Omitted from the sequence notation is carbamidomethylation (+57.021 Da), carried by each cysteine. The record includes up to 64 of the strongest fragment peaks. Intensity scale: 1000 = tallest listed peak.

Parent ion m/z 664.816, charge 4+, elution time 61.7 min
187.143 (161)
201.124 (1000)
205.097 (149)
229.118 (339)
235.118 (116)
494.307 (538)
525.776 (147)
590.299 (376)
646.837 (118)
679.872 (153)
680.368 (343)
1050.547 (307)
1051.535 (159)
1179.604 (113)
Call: DLFGFEYEDFTLEGYQAHPHIK
Match confidence: 0.60
Ions assigned:
* 201.12 = a2
* 494.31 = y4
* 590.30 = y10++
* 229.12 = b2
* 1050.55 = y9
* 205.10 = int. FG
* 525.78 = y9++
* 646.84 = y11++
* 235.12 = int. HP

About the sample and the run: Sampled organism(s): Caulobacter vibrioides. Experimental condition: strain: NA1000 derivative; material: cells; extract: anti-FLAG co-immunoprecipitation after formaldehyde crosslinking. The protease used was trypsin. How were the spectra acquired? On Q Exactive Plus, using HCD.